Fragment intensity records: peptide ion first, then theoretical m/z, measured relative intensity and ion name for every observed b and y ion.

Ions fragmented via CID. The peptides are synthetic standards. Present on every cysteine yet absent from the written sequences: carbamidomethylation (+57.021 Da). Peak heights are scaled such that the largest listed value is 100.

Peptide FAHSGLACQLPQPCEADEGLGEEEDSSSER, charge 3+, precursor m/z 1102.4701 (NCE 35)
478.2256 2 y4
565.2576 8 y5
613.3093 2 b6
655.8192 3 b12(2+)
680.2845 5 y6
684.3464 4 b7
712.2946 1 y13(2+)
784.3608 1 b14(2+)
809.3271 6 y7
844.3770 3 b8
848.8821 5 b15(2+)
884.4007 6 b16(2+)
938.3698 12 y8
941.9142 8 b17(2+)
949.8633 1 y17(2+)
972.4356 8 b9
998.3896 100 y18(2+)
1006.4355 10 b18(2+)
1034.9462 6 b19(2+)
1062.4189 2 y19(2+)
1067.4124 8 y9
1085.5197 46 b10
1091.4883 9 b20(2+)
1110.9453 3 y20(2+)
1124.4338 31 y10
1167.4873 11 y21(2+)
1182.5724 1 b11
1184.5203 8 b22(2+)
1231.5166 1 y22(2+)
1237.5178 5 y11
1249.0415 2 b23(2+)
1294.5393 19 y12
1310.6310 43 b12
1311.5320 36 y23(2+)
1313.5629 7 b24(2+)
1371.0763 4 b25(2+)
1414.5923 4 b26(2+)
1423.5819 10 y13
1458.1084 2 b27(2+)
1475.6193 2 y27(2+)
1538.6089 7 y14
1567.7145 2 b14
1609.6460 6 y15
1738.6886 2 y16
1767.7942 1 b16
1995.7720 6 y18

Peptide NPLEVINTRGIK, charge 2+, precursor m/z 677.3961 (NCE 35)
212.1030 7 b2
317.2183 8 y3
325.1870 26 b3
450.7849 7 y8(2+)
454.2296 48 b4
473.3195 10 y4
515.3062 8 y9(2+)
519.2905 7 b9(2+)
547.8013 30 b10(2+)
553.2980 44 b5
571.8482 48 y10(2+)
574.3671 21 y5
604.3433 13 b11(2+)
620.3746 62 y11(2+)
666.3821 16 b6
688.4100 51 y6
780.4250 3 b7
801.4941 92 y7
881.4727 3 b8
900.5625 100 y8
1029.6051 85 y9
1037.5739 13 b9
1094.5953 18 b10
1142.6892 13 y10
1207.6793 39 b11

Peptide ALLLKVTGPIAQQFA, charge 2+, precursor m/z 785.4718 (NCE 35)
237.1234 2 y2
298.2125 8 b3
365.1819 6 y3
411.2966 9 b4
447.2946 2 b9(2+)
493.2405 8 y4
539.3915 8 b5
564.2776 11 y5
603.3845 3 b12(2+)
636.8691 7 y12(2+)
638.4600 30 b6
667.4138 40 b13(2+)
677.3617 3 y6
693.4112 10 y13(2+)
739.5076 100 b7
740.9479 66 b14(2+)
749.9532 1 y14(2+)
774.4145 26 y7
796.5291 40 b8
831.4359 100 y8
893.5818 2 b9
932.4836 28 y9
1006.6660 39 b10
1031.5520 18 y10
1077.7030 35 b11
1159.6470 13 y11
1205.7616 20 b12
1272.7311 5 y12
1333.8202 7 b13

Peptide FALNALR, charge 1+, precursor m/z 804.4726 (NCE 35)
288.2030 24 y2
332.1969 20 b3
359.2401 27 y3
446.2398 27 b4
473.2831 25 y4
517.2769 100 b5
586.3671 28 y5
630.3610 36 b6
657.4042 21 y6

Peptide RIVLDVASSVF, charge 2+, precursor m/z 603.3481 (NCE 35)
265.1547 11 y2
384.2423 22 b7(2+)
427.7584 11 b8(2+)
439.2187 7 y4
471.2744 11 b9(2+)
482.3449 4 b4
510.2558 7 y5
520.8086 100 b10(2+)
696.4403 15 b6
767.4774 19 b7
854.5094 11 b8
941.5414 26 b9
1040.6099 19 b10

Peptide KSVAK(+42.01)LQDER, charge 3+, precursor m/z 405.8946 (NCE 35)
175.1190 2 y1
210.0979 1 y3(2+)
216.1343 4 b2
274.1272 21 y4(2+)
278.6763 70 b5(2+)
304.1616 20 y2
315.2027 7 b3
330.6692 27 y5(2+)
335.2183 63 b6(2+)
386.2398 24 b4
399.2476 54 b7(2+)
415.7220 19 y6(2+)
419.1885 85 y3
451.2405 7 y7(2+)
456.7611 12 b8(2+)
521.2824 3 b9(2+)
544.2908 11 y9(2+)
547.2471 100 y4
556.3453 79 b5
660.3311 29 y5
669.4294 20 b6
901.4738 2 y7

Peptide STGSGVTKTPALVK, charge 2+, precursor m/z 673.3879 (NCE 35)
246.1084 13 b3
333.1405 1 b4
359.2653 7 y3
359.6901 2 b8(2+)
390.1619 3 b5
429.2764 2 y8(2+)
430.3024 3 y4
458.7404 1 b10(2+)
478.8106 4 y9(2+)
489.2303 8 b6
494.2589 2 b11(2+)
507.3213 20 y10(2+)
527.3552 40 y5
550.8373 33 y11(2+)
579.3481 79 y12(2+)
590.2780 4 b7
600.3351 4 b13(2+)
628.4028 45 y6
629.8719 25 y13(2+)
718.3730 8 b8
756.4978 25 y7
819.4207 24 b9
857.5455 100 y8
956.6139 15 y9
987.5106 13 b11
1013.6354 17 y10
1100.5946 41 b12
1157.6888 9 y12
1199.6631 38 b13

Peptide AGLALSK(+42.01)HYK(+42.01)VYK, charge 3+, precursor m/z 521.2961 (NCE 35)
242.1499 12 b3
310.1761 1 y2
313.1870 10 b4
426.2711 7 b5
440.2398 3 y6(2+)
513.3031 2 b6
568.8086 39 y8(2+)
577.3218 1 b10(2+)
625.3506 86 y9(2+)
626.8561 2 b11(2+)
660.8691 100 y10(2+)
708.3877 2 b12(2+)
717.4112 36 y11(2+)
742.4134 1 y5
745.9219 27 y12(2+)

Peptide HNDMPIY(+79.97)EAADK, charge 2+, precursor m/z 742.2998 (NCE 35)
252.1091 13 b2
262.1397 10 y2
333.1768 6 y3
354.6603 2 b6(2+)
367.1360 32 b3
404.2140 11 y4
476.1751 3 b7(2+)
493.7152 5 y8(2+)
498.1765 36 b4
533.2566 7 y5
540.6965 3 b8(2+)
559.2354 4 y9(2+)
576.2150 5 b9(2+)
595.2293 3 b5
611.7336 5 b10(2+)
669.2470 3 b11(2+)
673.7703 5 y11(2+)
708.3134 13 b6
776.2863 15 y6
889.3703 3 y7
951.3430 6 b7
986.4230 100 y8
1080.3856 10 b8
1117.4635 53 y9
1151.4227 9 b9
1222.4598 11 b10
1232.4905 38 y10
1337.4868 16 b11
1346.5334 18 y11

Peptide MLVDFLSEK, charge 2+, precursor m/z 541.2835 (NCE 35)
245.1318 28 b2
344.2002 8 b3
363.1874 9 y3
419.2213 1 y7(2+)
459.2272 4 b4
476.2715 5 y4
606.2956 2 b5
623.3399 7 y5
719.3796 5 b6
738.3668 31 y6
837.4352 100 y7
950.5193 13 y8

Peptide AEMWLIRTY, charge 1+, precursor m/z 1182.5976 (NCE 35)
439.2299 3 y3
518.2068 6 b4
552.3140 3 y4
631.2908 11 b5
665.3981 2 y5
744.3749 6 b6
851.4774 4 y6
900.4760 25 b7
982.5179 100 y7
1001.5237 10 b8

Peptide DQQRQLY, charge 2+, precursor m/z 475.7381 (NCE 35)
182.0812 49 y1
244.0928 14 b2
295.1652 14 y2
328.6592 10 b5(2+)
354.1954 3 y5(2+)
372.1514 17 b3
385.2012 70 b6(2+)
418.2247 6 y6(2+)
423.2238 5 y3
528.2525 8 b4
579.3250 12 y4
656.3110 27 b5
707.3835 27 y5
769.3951 100 b6

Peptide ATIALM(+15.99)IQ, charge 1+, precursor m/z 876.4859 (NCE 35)
407.1959 26 y3
470.2973 5 b5
520.2800 19 y4
591.3171 18 y5
617.3327 54 b6
704.4011 14 y6
730.4167 100 b7

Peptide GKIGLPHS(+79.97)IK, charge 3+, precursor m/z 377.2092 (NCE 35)
147.1128 6 y1
186.1237 25 b2
235.1603 2 b5(2+)
260.1969 13 y2
282.6307 17 y4(2+)
283.6867 8 b6(2+)
299.2078 11 b3
331.1571 31 y5(2+)
352.2161 6 b7(2+)
356.2292 7 b4
387.6991 7 y6(2+)
416.2098 17 y7(2+)
427.1952 6 y3
435.7153 4 b8(2+)
469.3133 11 b5
472.7519 100 y8(2+)
492.2573 2 b9(2+)
536.7994 45 y9(2+)
564.2542 9 y4
566.3661 3 b6
661.3069 19 y5
831.4124 1 y7